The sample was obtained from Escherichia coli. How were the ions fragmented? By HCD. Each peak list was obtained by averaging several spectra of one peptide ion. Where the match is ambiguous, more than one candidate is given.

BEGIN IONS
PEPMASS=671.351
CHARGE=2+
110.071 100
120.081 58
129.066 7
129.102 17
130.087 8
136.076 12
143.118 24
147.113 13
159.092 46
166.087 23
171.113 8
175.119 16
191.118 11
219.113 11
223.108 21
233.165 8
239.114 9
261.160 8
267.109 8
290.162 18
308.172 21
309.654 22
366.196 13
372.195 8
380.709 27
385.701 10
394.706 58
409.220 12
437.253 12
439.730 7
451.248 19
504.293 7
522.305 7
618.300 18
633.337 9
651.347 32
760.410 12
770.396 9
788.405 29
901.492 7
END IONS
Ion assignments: y(1) +F at 166.087, y(2) +G at 223.108, b(2) +GI at 171.113, b(3) +H at 308.172, b(4) +T at 409.220, b(5) +L at 522.305, b(6) +E at 651.347, b(7) +H at 788.405, b(7)^2+ at 394.706, b(8) +L at 901.492, b(8)^2+ at 451.248, b(3)-18 at 290.162, b(5)-18 at 504.293, b(6)-18 at 633.337, b(7)-18 at 770.396, b(7)-18^2+ at 385.701, a(2) at 143.118, a(7) at 760.410, int. AG at 129.066, int. FA-28 at 191.118, int. FA at 219.113, int. LF-28 at 233.165, int. HT at 239.114, int. LF at 261.160, int. EH at 267.109, H immonium at 110.071, F immonium at 120.081
Sequence: GIHTLEHLFAGF
Match confidence: 0.99
Mods: none
Calculated mass: 1340.6877 Da
Intensity explained: 71%
Bonds covered: 9 of 11
Source protein: S-ribosylhomocysteine lyase (luxS, P45578)
Protein positions: 52-63
Organism: Escherichia coli
Residues the ladder does not order: G1-I2, F9-A10